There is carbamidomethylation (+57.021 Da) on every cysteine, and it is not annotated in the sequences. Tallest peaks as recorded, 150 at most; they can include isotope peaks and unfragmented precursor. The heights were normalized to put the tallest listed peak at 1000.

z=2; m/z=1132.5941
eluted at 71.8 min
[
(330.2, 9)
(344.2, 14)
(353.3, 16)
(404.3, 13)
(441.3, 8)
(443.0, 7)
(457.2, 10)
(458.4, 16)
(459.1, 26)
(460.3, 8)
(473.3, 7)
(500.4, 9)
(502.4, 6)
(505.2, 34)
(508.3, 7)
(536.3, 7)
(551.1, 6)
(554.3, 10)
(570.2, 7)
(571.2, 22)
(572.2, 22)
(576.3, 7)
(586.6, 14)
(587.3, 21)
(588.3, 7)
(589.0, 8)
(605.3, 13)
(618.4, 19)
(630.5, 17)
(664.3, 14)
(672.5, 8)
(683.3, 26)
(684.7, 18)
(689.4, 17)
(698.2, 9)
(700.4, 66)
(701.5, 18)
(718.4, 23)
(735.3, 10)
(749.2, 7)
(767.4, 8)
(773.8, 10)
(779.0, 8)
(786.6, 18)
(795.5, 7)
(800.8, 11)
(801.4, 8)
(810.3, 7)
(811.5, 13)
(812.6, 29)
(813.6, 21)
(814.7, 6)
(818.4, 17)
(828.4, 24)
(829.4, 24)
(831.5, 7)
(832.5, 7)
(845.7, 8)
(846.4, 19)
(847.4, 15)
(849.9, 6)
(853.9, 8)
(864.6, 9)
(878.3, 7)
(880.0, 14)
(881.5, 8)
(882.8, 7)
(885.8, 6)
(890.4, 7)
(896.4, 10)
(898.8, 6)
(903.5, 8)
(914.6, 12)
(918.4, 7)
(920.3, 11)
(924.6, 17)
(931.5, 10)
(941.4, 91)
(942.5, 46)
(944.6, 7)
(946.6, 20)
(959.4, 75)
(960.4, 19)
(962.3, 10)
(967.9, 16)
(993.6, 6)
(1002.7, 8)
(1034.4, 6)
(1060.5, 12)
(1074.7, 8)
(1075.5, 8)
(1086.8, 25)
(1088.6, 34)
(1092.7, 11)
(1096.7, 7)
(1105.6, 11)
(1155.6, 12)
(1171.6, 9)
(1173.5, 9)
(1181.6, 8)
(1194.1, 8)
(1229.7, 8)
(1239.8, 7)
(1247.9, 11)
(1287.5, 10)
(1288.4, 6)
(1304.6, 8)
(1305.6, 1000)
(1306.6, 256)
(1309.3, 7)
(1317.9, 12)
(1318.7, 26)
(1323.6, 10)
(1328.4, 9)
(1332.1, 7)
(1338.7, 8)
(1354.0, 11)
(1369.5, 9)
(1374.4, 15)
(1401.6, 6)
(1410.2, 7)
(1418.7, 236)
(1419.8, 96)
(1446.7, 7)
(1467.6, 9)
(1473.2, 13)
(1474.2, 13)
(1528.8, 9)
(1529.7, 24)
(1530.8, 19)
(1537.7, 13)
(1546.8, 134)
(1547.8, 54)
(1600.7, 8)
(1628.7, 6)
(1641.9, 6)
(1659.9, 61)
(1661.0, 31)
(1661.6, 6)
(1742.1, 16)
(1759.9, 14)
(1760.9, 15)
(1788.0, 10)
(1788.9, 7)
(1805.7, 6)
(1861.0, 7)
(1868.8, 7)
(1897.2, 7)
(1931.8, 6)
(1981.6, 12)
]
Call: ESLFQLQLPVYQEALTADAK
Confidence: firm, 99%
Runners-up: none
Molecular formula: C103H162N24O33
Calculated monoisotopic mass: 2263.1736 Da
Mass error: +0.0 ppm
Intensity explained: 61%
Bond coverage: 6 of 19
From protein: C2 domain-containing protein (TCDM_02909, V5BUV0)
Organism: Trypanosoma cruzi
Peaks accounted for:
459.1: b4-H2O
460.3: b4-H2O M+1
505.2: y5
587.3: b5-H2O
700.4: b6-H2O
701.5: b6-H2O M+1
718.4: b6
828.4: b7-H2O
829.4: b7-NH3
941.4: b8-H2O
959.4: b8
960.4: b8 M+1
1305.6: y12
1306.6: y12 M+1
1318.7: b11
1418.7: y13
1419.8: y13 M+1
1529.7: y14-NH3
1530.8: y14-NH3 M+1
1546.8: y14
1659.9: y15
1661.0: y15 M+1

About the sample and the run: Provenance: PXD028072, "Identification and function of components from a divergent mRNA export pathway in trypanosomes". Sampled organism(s): Trypanosoma cruzi Dm28c. Conditions of this sample: strain: Dm28c; genotype: wild type. The protease here was trypsin. Note that the instrument was LTQ Orbitrap XL ETD. Fragment m/z values are accurate only to about 0.5.